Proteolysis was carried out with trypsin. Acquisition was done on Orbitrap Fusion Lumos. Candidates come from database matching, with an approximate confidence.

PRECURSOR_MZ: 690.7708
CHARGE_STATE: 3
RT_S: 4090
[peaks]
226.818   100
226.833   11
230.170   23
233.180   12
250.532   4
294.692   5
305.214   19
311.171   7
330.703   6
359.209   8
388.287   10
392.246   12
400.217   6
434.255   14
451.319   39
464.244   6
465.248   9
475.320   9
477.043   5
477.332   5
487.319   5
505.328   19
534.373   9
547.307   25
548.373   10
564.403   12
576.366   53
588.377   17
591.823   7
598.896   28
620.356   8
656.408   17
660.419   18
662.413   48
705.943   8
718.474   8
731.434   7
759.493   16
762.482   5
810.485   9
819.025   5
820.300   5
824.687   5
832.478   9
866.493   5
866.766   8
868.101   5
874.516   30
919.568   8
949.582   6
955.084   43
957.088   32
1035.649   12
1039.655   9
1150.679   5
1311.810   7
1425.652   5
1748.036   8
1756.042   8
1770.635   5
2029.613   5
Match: (+304.21)-ELIVN(+0.98)EALK(+304.21)K(+304.21)
Match probability: 95%
Monoisotopic mass: 2069.2918 Da; Precursor error: -0.6 ppm; Bond coverage: 7 of 9; Protein match: Lipoprotein (Bd2684, Q6MJT4); Protein positions: 159-168; Residues the ladder does not order: A7-K9
Fragment assignments:
| m/z | ion |
|---|---|
| 305.214 | whole tag |
| 434.255 | b1 |
| 451.319 | y1 |
| 534.373 | y4²⁺ |
| 598.896 | y5²⁺ |
| 656.408 | y6²⁺ |
| 660.419 | b3 |
| 705.943 | y7²⁺ |
| 759.493 | b4 |
| 762.482 | y8²⁺ |
| 810.485 | b9²⁺ |
| 819.025 | y9²⁺ |
| 874.516 | b5 |
| 1035.649 | prec²⁺ |
| 1311.810 | y6 |